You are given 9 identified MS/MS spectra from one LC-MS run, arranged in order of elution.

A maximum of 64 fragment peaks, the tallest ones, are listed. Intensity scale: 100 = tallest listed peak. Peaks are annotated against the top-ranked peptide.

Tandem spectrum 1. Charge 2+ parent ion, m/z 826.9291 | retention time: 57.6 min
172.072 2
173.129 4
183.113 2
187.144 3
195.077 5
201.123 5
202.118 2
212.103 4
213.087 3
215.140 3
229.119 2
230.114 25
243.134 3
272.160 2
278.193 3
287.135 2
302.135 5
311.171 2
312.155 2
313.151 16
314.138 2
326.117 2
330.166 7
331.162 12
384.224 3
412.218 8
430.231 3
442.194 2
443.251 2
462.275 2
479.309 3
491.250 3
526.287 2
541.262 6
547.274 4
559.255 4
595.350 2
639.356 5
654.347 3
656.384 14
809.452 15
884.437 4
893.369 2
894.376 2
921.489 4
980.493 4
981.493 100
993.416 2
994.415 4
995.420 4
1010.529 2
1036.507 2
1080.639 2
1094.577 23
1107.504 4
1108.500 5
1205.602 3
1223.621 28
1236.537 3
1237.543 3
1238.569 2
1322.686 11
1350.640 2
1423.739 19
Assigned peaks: 278.193 = y_2, 462.275 = y_4, 656.384 = y_6, 884.437 = y_7, 981.493 = y_8, 491.250 = y_8++, 1094.577 = y_9, 1223.621 = y_10, 1322.686 = y_11, 1423.739 = y_12, 230.114 = b_2, 331.162 = b_3, 430.231 = b_4, 639.356 = y_6-NH3, 1205.602 = y_10-H2O, 212.103 = b_2-H2O, 213.087 = b_2-NH3, 313.151 = b_3-H2O, 314.138 = b_3-NH3, 412.218 = b_4-H2O, 541.262 = b_5-H2O, 654.347 = b_6-H2O, 202.118 = a_2, 173.129 = int. TV-CO, 183.113 = int. TV-H2O, 201.123 = int. TV, 215.140 = int. EL-CO, 229.119 = int. VE, 243.134 = int. EL, 312.155 = int. TVE-H2O, 326.117 = int. PC[+125.0477], 330.166 = int. TVE, 443.251 = int. TVEL
Proposed sequence: TQTVELPC[+125.0477]PPPSPR[+6.0201]
Probability correct: 90%

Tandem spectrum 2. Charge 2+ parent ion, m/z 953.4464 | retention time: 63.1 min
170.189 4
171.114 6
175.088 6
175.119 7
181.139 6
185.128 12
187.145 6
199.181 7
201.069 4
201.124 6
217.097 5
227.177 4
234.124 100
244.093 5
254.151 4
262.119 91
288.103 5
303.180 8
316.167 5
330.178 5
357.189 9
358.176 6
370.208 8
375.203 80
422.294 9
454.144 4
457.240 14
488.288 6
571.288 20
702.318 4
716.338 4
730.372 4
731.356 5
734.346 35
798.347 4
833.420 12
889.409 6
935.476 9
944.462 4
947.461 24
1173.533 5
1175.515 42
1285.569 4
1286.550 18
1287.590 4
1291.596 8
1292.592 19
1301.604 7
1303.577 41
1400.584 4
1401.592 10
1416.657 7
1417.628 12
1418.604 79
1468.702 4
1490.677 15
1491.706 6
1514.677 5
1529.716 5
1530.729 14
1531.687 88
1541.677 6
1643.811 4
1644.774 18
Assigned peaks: 185.128 = y_1, 370.208 = y_3, 457.240 = y_4, 571.288 = y_5, 734.346 = y_6, 833.420 = y_7, 947.461 = y_8, 1175.515 = y_9, 1303.577 = y_10, 1418.604 = y_11, 1531.687 = y_12, 1644.774 = y_13, 262.119 = b_2, 375.203 = b_3, 488.288 = b_4, 716.338 = y_6-H2O, 1285.569 = y_10-H2O, 1286.550 = y_10-NH3, 1400.584 = y_11-H2O, 357.189 = b_3-H2O, 358.176 = b_3-NH3, 234.124 = a_2, 199.181 = int. IL-CO, 227.177 = int. IL, 244.093 = int. DQ
Proposed sequence: NFILDQC[+125.0477]NVYNSGQR[+10.0083]
Probability correct: 90%

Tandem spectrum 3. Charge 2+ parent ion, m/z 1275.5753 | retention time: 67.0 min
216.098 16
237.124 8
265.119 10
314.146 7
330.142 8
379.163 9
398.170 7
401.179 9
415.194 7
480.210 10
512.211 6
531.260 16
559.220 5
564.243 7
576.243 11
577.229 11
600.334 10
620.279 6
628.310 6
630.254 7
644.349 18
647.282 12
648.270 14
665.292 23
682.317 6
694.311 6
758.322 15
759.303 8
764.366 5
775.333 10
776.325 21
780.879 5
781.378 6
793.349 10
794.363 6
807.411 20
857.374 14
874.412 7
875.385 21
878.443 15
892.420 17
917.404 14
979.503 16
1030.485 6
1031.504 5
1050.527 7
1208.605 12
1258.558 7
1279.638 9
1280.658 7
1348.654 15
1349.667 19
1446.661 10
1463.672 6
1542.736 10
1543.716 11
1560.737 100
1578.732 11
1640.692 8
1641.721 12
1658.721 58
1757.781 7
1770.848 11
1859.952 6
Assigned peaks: 531.260 = y_4, 644.349 = y_5, 807.411 = y_6, 878.443 = y_7, 979.503 = y_8, 1050.527 = y_9, 1208.605 = y_11, 1279.638 = y_12, 1658.721 = y_15, 1757.781 = y_16, 265.119 = b_2, 379.163 = b_3, 480.210 = b_4, 665.292 = b_6, 793.349 = b_7, 892.420 = b_8, 1348.654 = y_13-H3PO4, 1463.672 = y_14-H3PO4, 1560.737 = y_15-H3PO4, 1640.692 = y_15-H2O, 780.879 = y_15-H3PO4++, 576.243 = b_5-H2O, 577.229 = b_5-NH3, 647.282 = b_6-H2O, 648.270 = b_6-NH3, 775.333 = b_7-H2O, 776.325 = b_7-NH3, 874.412 = b_8-H2O, 875.385 = b_8-NH3, 237.124 = a_2, 216.098 = int. NT, 314.146 = int. NAQ, 330.142 = int. NTN, 401.179 = int. NTNA, 415.194 = int. TNAQ, 781.378 = y_15-H3PO4++ iso1, 1349.667 = y_13-H3PO4 iso1
Proposed sequence: TYNTNAQVPDS[+79.9663]AGTATAYLC[+125.0477]GVK
Probability correct: 90%

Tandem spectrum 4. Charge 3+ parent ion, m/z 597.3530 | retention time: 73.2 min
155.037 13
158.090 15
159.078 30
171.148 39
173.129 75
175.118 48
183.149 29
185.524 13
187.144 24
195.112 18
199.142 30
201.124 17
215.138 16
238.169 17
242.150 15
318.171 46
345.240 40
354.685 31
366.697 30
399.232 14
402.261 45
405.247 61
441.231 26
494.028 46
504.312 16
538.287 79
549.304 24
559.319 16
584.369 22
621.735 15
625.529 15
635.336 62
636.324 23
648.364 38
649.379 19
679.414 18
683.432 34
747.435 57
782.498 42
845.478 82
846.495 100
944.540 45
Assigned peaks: 345.240 = y_3, 402.261 = y_4, 549.304 = y_5, 648.364 = y_6, 747.435 = y_7, 846.495 = y_8, 441.231 = b_4, 538.287 = b_5, 635.336 = b_6, 845.478 = b_8, 944.540 = b_9, 584.369 = y_6-CH4SO, 683.432 = y_7-CH4SO, 782.498 = y_8-CH4SO, 171.148 = int. VV-CO, 195.112 = int. PP, 199.142 = int. VV, 405.247 = int. PPPI, 504.312 = int. PPPIV
Proposed sequence: TPLEPPPIVVVVM[+15.9949]GPPK[+4.0251]
Probability correct: 98%

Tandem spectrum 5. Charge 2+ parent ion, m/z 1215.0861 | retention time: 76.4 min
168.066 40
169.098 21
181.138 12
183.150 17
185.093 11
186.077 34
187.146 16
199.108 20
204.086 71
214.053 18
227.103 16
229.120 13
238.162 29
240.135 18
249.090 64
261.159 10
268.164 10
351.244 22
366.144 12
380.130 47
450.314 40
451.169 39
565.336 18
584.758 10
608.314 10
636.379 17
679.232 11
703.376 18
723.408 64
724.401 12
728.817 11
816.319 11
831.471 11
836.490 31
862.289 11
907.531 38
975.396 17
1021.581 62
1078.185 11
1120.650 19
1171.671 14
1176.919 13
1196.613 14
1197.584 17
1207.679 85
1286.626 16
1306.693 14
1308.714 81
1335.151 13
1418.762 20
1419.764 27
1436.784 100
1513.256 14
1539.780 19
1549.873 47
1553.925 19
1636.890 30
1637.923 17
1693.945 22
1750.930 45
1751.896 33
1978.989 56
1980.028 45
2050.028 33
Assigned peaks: 181.138 = y_1, 238.162 = y_2, 351.244 = y_3, 450.314 = y_4, 565.336 = y_5, 636.379 = y_6, 723.408 = y_7, 836.490 = y_8, 907.531 = y_9, 1021.581 = y_10, 1120.650 = y_11, 1207.679 = y_12, 1308.714 = y_13, 1436.784 = y_14, 1549.873 = y_15, 1636.890 = y_16, 1693.945 = y_17, 1750.930 = y_18, 1978.989 = y_19, 2050.028 = y_20, 249.090 = b_2, 380.130 = b_3, 451.169 = b_4, 679.232 = b_5, 1418.762 = y_14-H2O, 1419.764 = y_14-NH3, 185.093 = b_2-CH4SO, 862.289 = b_8-H2O
Proposed sequence: TM[+15.9949]MAC[+125.0477]GGSIQTSVNALSADVLGR[+6.0201]
Probability correct: 85%

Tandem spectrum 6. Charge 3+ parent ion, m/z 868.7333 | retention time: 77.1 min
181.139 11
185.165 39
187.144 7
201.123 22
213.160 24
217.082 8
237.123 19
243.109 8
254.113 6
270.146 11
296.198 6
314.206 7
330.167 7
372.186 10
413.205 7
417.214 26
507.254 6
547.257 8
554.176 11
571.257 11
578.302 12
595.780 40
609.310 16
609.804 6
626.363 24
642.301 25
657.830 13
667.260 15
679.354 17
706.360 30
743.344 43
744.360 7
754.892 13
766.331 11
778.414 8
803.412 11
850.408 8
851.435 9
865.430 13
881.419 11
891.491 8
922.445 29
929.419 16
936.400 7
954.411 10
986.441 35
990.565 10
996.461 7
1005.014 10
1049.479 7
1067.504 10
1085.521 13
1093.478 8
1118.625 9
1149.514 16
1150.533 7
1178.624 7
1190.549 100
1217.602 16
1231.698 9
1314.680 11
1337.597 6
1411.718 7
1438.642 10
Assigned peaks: 181.139 = y_1, 571.257 = y_4, 642.301 = y_5, 743.344 = y_6, 929.419 = y_7, 986.441 = y_8, 1149.514 = y_9, 1337.597 = y_11, 1438.642 = y_12, 213.160 = b_2, 314.206 = b_3, 954.411 = b_7, 1067.504 = b_8, 578.302 = y_5-CH4SO, 865.430 = y_7-CH4SO, 922.445 = y_8-CH4SO, 1093.478 = y_17-H2O++, 296.198 = b_3-H2O, 936.400 = b_7-H2O, 1049.479 = b_8-H2O, 185.165 = a_2, 554.176 = int. PC[+125.0477]C[+125.0477], 667.260 = int. PC[+125.0477]C[+125.0477]I, 766.331 = int. PC[+125.0477]C[+125.0477]IV
Proposed sequence: LVTSPC[+125.0477]C[+125.0477]IVTSTYGWTANM[+15.9949]ER[+6.0201]
Probability correct: 90%

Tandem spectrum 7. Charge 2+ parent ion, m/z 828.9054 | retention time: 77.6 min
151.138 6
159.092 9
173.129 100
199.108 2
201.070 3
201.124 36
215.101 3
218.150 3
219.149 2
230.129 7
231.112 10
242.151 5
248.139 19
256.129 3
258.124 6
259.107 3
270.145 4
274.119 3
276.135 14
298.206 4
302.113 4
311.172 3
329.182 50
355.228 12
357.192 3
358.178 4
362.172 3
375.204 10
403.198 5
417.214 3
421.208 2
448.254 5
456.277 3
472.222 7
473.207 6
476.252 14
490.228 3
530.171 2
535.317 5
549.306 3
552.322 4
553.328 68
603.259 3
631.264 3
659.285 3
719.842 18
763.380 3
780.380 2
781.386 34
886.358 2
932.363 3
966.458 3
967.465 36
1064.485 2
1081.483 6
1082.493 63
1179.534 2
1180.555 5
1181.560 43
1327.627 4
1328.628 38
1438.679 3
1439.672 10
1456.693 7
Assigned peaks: 151.138 = y_1, 298.206 = y_2, 355.228 = y_3, 456.277 = y_4, 553.328 = y_5, 781.386 = y_6, 967.465 = y_7, 1082.493 = y_8, 1181.560 = y_9, 1328.628 = y_10, 1456.693 = y_11, 201.124 = b_2, 329.182 = b_3, 476.252 = b_4, 535.317 = y_5-H2O, 763.380 = y_6-H2O, 1064.485 = y_8-H2O, 1438.679 = y_11-H2O, 1439.672 = y_11-NH3, 719.842 = y_11-H2O++, 311.172 = b_3-H2O, 173.129 = a_2, 448.254 = a_4, 199.108 = int. PT, 215.101 = int. VD, 242.151 = int. IQ, 248.139 = int. QF-CO, 256.129 = int. PTG, 274.119 = int. DW-CO, 276.135 = int. QF, 302.113 = int. DW, 362.172 = int. FVD, 375.204 = int. QFV, 403.198 = int. PTGF, 490.228 = int. QFVD, 530.171 = int. DWC[+125.0477], 159.092 = imm. W
Proposed sequence: SIQFVDWC[+125.0477]PTGFK[+4.0251]
Probability correct: 90%

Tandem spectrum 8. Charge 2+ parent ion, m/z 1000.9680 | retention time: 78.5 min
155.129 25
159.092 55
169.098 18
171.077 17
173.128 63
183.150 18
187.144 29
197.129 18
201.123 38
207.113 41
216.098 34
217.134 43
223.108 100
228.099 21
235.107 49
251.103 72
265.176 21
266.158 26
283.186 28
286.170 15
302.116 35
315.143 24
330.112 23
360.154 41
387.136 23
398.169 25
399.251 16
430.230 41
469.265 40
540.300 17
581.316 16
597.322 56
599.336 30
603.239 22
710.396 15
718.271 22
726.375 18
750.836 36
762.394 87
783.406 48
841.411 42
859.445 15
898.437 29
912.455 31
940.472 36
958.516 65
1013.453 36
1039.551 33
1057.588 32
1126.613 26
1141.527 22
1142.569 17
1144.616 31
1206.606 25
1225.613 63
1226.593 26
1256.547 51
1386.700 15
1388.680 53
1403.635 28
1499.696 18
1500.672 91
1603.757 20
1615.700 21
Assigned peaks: 155.129 = y_1, 286.170 = y_2, 399.251 = y_3, 726.375 = y_5, 841.411 = y_6, 940.472 = y_7, 1039.551 = y_8, 1225.613 = y_10, 1388.680 = y_11, 1603.757 = y_13, 251.103 = b_2, 398.169 = b_3, 1499.696 = y_12-NH3, 223.108 = a_2
Proposed sequence: SYFSQYGEVVDC[+125.0477]VIMK[+8.0142]
Probability correct: 90%

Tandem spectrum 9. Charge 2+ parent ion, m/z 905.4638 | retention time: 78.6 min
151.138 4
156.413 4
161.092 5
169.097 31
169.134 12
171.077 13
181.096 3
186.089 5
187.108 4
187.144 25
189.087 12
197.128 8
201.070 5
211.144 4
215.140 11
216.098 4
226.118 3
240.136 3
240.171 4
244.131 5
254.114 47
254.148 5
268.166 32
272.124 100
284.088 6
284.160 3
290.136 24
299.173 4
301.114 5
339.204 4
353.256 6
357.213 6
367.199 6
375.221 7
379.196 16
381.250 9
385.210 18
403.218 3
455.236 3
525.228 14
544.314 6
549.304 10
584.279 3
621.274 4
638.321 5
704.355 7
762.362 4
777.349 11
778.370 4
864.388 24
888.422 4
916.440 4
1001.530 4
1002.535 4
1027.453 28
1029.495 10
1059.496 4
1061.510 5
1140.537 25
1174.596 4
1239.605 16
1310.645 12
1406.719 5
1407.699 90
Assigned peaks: 151.138 = y_1, 379.196 = y_2, 549.304 = y_4, 777.349 = y_5, 864.388 = y_6, 1027.453 = y_7, 1140.537 = y_8, 1239.605 = y_9, 1310.645 = y_10, 1407.699 = y_11, 704.355 = y_11++, 189.087 = b_2, 290.136 = b_3, 403.218 = b_4, 171.077 = b_2-H2O, 272.124 = b_3-H2O, 385.210 = b_4-H2O, 161.092 = a_2, 375.221 = a_4, 169.097 = int. PA, 187.144 = int. TL-CO, 197.128 = int. TL-H2O, 211.144 = int. LP, 215.140 = int. TL, 268.166 = int. PAV, 381.250 = int. LPAV, 544.314 = int. PAVLY
Proposed sequence: TSTLPAVLYSC[+125.0477]GIC[+125.0477]K[+4.0251]
Probability correct: 90%

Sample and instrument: Sample source (organism): Homo sapiens. The study asks how cells tolerate RNA damage caused by the chemotherapeutic nucleoside analogue azacytidine, and identifies RNF25 as a resistance factor and GCN1/GCN2 as mediators of the integrated stress response. Triple-SILAC-labelled HAP1 cells of different genotypes (control AAVS, RNF25, GCN1 or GCN2 knockout) were treated with cytidine or azacytidine for 4 hours. Labels were pooled, and ubiquitylome (diGly) and phosphoproteome enrichments were analysed. The sample: strain: HAP1; material: cells; dose: 5 µM; time: 4 hours; extract: diGly (ubiquitin remnant) peptide enrichment. Enzyme used for proteolysis: trypsin. Spectra were recorded on Q Exactive Plus using HCD fragmentation.